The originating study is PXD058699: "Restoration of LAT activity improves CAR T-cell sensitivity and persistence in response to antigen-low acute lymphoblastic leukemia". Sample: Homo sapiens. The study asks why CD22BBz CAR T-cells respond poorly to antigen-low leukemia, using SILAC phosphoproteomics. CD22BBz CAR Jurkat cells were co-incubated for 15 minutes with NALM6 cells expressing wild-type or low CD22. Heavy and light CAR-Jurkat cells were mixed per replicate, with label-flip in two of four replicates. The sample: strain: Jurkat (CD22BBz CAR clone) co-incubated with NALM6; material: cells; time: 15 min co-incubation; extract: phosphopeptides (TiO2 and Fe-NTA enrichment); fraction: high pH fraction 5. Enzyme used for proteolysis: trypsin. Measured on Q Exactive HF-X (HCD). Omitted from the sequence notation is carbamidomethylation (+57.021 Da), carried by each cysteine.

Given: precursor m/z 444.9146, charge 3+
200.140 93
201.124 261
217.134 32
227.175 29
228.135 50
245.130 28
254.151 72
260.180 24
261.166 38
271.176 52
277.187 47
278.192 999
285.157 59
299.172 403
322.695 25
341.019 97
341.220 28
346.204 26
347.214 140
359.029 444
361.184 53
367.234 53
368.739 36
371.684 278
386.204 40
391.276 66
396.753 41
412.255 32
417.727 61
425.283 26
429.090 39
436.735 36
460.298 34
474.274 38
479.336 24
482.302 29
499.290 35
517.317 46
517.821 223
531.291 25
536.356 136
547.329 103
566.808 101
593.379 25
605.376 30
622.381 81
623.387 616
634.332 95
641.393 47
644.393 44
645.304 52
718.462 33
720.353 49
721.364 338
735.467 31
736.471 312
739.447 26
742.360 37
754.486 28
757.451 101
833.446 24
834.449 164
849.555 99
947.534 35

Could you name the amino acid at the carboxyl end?
Arginine, written R.

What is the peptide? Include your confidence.
TVANLLSGK(+4)S(ph)PR(+6), 99%

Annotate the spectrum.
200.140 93 int(NL-CO)
201.124 261 b2
217.134 32 none
227.175 29 int(LL)
228.135 50 int(NL)
245.130 28 none
254.151 72 b3-H2O
260.180 24 y2-H2O
261.166 38 y2-NH3
271.176 52 none
277.187 47 none
278.192 999 y2
285.157 59 int(VAN)
299.172 403 int(ANL)
322.695 25 none
341.019 97 none
341.220 28 int(NLL)
346.204 26 none
347.214 140 y3-H3PO4
359.029 444 none
361.184 53 y6++
367.234 53 none
368.739 36 y7-H3PO4++
371.684 278 none
386.204 40 b4
391.276 66 none
396.753 41 none
412.255 32 p-H3PO4+++
417.727 61 y7++
425.283 26 y8-H3PO4++
429.090 39 none
436.735 36 none
460.298 34 none
474.274 38 y8++
479.336 24 y4-H3PO4
482.302 29 y9-H3PO4++
499.290 35 b5
517.317 46 none
517.821 223 y10-H3PO4++
531.291 25 y9++
536.356 136 y5-H3PO4
547.329 103 none
566.808 101 y10++
593.379 25 none
605.376 30 none
622.381 81 none
623.387 616 y6-H3PO4
634.332 95 y5
641.393 47 none
644.393 44 none
645.304 52 none
718.462 33 none
720.353 49 none
721.364 338 y6
735.467 31 none
736.471 312 y7-H3PO4
739.447 26 none
742.360 37 none
754.486 28 none
757.451 101 none
833.446 24 none
834.449 164 y7
849.555 99 y8-H3PO4
947.534 35 y8

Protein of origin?
Treacle protein (TCOF1, Q13428), residues 147 to 158.

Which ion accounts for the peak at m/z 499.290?
The m/z 499.290 peak is b5, meaning the first 5 residues (TVANL), charge 1+.

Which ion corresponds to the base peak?
The ion observed at m/z 278.192 is y2. It represents the last 2 residues (PR), charge 1+.